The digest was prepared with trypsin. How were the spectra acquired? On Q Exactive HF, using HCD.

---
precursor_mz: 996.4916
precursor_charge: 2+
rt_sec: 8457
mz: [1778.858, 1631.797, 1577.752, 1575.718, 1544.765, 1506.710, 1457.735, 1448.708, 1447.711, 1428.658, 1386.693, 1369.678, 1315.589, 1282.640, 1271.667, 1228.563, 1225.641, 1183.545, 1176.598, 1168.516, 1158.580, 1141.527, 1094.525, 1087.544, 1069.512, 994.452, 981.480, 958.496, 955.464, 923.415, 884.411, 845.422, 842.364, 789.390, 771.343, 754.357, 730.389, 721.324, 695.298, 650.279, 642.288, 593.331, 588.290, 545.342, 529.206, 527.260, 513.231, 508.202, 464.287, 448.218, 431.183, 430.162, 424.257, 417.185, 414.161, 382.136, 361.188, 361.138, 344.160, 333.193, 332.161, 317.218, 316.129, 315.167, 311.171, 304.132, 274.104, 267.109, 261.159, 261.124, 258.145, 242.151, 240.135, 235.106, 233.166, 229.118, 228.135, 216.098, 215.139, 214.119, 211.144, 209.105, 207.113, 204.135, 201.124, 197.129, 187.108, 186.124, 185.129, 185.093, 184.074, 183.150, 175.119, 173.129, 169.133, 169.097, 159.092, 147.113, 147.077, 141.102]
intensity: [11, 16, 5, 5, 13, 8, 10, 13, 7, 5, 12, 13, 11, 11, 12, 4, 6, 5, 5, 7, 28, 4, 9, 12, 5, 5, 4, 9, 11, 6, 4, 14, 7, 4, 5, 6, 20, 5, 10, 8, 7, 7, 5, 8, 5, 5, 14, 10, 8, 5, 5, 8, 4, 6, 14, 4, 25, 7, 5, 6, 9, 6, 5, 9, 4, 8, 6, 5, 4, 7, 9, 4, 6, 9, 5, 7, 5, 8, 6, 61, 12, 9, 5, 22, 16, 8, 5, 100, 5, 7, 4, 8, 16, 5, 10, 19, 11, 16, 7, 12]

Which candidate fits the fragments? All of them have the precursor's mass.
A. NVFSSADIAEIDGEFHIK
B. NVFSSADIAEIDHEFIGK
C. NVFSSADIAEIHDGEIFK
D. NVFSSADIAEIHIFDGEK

It's B: NVFSSADIAEIDHEFIGK.

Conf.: 99%
Peak annotations:
y1 +K: 147.113
y2 +G: 204.135
y3 +I: 317.218
y4 +F: 464.287
y5 +E: 593.331
y6 +H: 730.389
y7 +D: 845.422
y8 +I: 958.496
y9 +E: 1087.544
y10 +A: 1158.580
y11 +I: 1271.667
y12 +D: 1386.693
y13 +A: 1457.735
y14 +S: 1544.765
y15 +S: 1631.797
y16 +F: 1778.858
b2 +NV: 214.119
b3 +F: 361.188
b4 +S: 448.218
b7 +SAD: 721.324
y2-NH3: 187.108
y12-NH3: 1369.678
b3-NH3: 344.160
a2: 186.124
a3: 333.193
int. IA: 185.129
int. DI-CO: 201.124
int. FS-CO: 207.113
int. DI: 229.118
int. FI-CO: 233.166
int. FS: 235.106
int. FI: 261.159
int. HE: 267.109
int. SAD: 274.104
int. SSAD: 361.138
int. DHE: 382.136
int. HEFI: 527.260
int. DHEF: 529.206